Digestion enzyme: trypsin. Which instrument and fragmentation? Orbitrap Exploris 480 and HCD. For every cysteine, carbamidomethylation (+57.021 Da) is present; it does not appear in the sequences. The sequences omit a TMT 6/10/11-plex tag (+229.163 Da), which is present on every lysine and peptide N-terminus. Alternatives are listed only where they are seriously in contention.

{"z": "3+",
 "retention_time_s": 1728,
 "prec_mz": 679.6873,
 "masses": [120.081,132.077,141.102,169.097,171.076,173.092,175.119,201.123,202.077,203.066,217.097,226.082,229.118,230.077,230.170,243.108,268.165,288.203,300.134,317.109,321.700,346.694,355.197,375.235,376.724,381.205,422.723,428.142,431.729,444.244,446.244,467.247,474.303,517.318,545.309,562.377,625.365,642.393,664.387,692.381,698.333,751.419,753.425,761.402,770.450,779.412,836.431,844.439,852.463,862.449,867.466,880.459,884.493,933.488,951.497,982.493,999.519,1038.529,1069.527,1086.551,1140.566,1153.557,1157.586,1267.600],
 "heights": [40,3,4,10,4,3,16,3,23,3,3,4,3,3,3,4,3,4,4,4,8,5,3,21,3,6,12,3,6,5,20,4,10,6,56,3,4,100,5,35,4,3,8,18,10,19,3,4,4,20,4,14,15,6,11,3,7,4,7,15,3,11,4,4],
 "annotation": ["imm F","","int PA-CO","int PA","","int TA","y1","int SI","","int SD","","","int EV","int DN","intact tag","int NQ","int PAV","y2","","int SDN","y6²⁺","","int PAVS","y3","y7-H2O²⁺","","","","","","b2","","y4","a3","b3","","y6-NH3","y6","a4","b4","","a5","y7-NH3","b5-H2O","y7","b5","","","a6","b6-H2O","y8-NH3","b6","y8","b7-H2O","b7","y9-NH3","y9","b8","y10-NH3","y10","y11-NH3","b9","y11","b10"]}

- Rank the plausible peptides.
  #1 SEVFSTASDNQPAVSIR: 0.99

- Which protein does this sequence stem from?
  Chaperone protein DnaK (dnaK, A0A0N0ZVN3, Chryseobacterium indologenes), residues 417 to 433; it is shared, with other genes numbering 1.

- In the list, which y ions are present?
  y1, y2, y3, y4, y6, y7, y8, y9, y10 and y11.

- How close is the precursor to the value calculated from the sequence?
  The calculated m/z comes out at 679.6865, for an error of +1.1 ppm.

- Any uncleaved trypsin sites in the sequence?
  None.